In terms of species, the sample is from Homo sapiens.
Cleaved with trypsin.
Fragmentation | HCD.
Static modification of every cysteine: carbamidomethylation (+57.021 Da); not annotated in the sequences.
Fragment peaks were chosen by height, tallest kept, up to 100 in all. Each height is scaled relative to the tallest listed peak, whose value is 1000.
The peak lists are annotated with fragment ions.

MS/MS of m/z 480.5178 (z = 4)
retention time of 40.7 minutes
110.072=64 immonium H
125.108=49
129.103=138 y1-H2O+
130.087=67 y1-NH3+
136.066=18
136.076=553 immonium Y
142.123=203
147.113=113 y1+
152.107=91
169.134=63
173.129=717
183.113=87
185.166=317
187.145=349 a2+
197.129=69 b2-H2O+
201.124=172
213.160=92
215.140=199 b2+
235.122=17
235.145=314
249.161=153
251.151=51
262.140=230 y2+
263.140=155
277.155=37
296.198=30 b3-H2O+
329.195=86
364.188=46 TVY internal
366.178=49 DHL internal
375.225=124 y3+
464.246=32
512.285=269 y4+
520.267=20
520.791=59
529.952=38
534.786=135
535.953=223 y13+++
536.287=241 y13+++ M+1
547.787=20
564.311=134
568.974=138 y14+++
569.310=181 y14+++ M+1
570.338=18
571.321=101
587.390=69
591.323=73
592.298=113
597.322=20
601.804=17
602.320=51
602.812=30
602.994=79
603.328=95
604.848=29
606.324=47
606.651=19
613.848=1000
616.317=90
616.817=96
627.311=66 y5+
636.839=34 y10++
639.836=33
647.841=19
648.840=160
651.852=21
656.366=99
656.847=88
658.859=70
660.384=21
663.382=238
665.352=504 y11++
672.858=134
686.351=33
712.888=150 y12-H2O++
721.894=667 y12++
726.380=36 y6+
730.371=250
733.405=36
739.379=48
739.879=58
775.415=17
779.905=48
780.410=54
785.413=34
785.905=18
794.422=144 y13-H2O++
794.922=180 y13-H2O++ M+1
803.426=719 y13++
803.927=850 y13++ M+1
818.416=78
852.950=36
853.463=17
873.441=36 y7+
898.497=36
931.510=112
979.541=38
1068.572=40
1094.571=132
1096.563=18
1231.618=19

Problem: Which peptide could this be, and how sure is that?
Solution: LTVYLGKRDFVDHLDK [near certain]

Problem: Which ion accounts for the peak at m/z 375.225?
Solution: The peak at m/z 375.225 is the ion y3+, which here means the last 3 residues (LDK), charge 1+.